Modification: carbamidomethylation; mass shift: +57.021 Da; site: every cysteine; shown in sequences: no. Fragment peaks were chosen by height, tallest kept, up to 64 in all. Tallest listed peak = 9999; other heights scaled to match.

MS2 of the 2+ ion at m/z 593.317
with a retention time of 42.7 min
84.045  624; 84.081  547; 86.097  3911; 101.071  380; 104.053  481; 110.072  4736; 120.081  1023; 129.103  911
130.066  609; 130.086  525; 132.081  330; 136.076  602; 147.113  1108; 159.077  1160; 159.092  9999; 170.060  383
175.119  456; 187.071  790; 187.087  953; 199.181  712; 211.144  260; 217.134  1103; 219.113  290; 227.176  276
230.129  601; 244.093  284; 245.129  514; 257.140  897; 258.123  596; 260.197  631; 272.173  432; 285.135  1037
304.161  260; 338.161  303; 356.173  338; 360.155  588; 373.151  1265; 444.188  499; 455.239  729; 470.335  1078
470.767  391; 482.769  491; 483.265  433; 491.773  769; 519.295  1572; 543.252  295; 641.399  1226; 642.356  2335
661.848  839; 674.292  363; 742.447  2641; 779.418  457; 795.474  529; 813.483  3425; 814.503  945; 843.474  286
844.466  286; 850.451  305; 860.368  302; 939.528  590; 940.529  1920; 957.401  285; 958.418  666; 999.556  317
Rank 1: DAWATGNPILK
Estimated confidence: firm
PTMs: none | Molecular formula: C54H84N14O16 | Share of listed intensity explained: 53% | Bonds covered: 7 of 10 | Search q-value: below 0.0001 | Protein: serine-type D-Ala-D-Ala carboxypeptidase (GPY51_00530, A0A6L9JI25) | Position in protein: 96-106 | Precursor neutral mass: 1184.619 Da | Order taken from the database: D1-A2, G6-N7, P8-I9
Annotation: 159.09 imm W, 86.10 imm L/I, 813.48 y8, 742.45 y7, 373.15 b3, 641.40 y6, 159.08 a2, 147.11 y1, 470.34 y4, 129.10 y1-H2O, 187.07 b2, 491.77 y9-NH3²⁺, 199.18 int. IL-CO, 260.20 y2, 230.13 int. AW-CO, 258.12 int. AW, 84.08 imm K-NH3, 795.47 y8-H2O, 130.09 y1-NH3, 444.19 b4, 999.56 y9, 227.18 int. IL, 211.14 int. PI

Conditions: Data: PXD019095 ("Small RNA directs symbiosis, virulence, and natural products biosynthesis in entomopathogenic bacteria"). The sample was prepared from Photorhabdus laumondii. Proteolysis: trypsin. MS/MS acquired on Q Exactive.